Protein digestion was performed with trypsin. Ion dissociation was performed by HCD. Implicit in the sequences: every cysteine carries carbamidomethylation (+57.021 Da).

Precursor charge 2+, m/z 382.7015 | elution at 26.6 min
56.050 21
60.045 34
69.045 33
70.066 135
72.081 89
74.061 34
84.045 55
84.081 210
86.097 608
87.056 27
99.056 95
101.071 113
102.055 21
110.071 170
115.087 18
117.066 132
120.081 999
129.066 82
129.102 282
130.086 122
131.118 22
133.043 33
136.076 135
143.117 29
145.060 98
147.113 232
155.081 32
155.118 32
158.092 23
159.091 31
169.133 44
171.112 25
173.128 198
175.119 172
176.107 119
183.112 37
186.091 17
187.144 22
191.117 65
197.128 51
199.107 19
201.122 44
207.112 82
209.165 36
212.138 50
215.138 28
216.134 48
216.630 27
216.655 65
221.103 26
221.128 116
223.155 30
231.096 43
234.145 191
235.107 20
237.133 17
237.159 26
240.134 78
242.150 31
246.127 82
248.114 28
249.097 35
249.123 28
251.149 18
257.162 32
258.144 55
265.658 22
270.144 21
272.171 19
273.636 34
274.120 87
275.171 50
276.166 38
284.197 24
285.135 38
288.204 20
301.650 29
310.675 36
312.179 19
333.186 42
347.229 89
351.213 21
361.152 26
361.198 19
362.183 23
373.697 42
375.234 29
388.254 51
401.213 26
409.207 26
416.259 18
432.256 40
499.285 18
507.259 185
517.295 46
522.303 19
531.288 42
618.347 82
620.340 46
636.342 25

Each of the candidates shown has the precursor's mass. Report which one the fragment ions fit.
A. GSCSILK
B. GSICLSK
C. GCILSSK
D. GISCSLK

The answer is B, GSICLSK. Number of matched b and y ions: 4 for A, 8 for B, 2 for C and 5 for D.

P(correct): 0.98
Explained peaks:
ion	m/z
y1+ +K	147.113
y2+ +S	234.145
y3+ +L	347.229
y4+ +C	507.259
y5+ +I	620.340
y5++	310.675
b2+ +GS	145.060
b3+ +I	258.144
y1-H2O+	129.102
y1-NH3+	130.086
y2-H2O+	216.134
b3-H2O+	240.134
a2+	117.066
prec-H2O++	373.697
int. SIC	361.152
imm S	60.045
imm K-NH3	84.081
imm L/I	86.097
imm C(cam)	133.043